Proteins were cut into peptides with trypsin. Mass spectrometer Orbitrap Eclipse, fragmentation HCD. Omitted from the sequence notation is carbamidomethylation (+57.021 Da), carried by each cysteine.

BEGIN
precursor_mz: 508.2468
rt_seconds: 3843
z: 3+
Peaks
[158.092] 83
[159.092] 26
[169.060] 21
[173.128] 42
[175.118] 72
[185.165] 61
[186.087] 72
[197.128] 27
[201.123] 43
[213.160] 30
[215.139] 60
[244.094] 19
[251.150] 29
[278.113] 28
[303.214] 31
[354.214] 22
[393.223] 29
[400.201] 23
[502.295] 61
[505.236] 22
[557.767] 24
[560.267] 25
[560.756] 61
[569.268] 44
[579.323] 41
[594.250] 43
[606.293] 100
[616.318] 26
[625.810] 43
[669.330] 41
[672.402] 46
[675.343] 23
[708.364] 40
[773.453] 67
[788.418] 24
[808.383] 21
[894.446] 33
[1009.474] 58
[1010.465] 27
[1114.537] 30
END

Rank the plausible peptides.
NASLQDWEFEKR [0.99]

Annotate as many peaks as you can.
158.092: a2, 159.092: imm W, 169.060: b2-NH3, 173.128: internal SL-CO, 175.118: y1, 186.087: b2, 201.123: internal SL, 244.094: internal QD, 303.214: y2, 505.236: y7(2+), 560.267: y8-H2O(2+), 560.756: y8-NH3(2+), 569.268: y8(2+), 579.323: y4, 625.810: y9(2+), 669.330: y10(2+), 708.364: y5, 894.446: y6, 1009.474: y7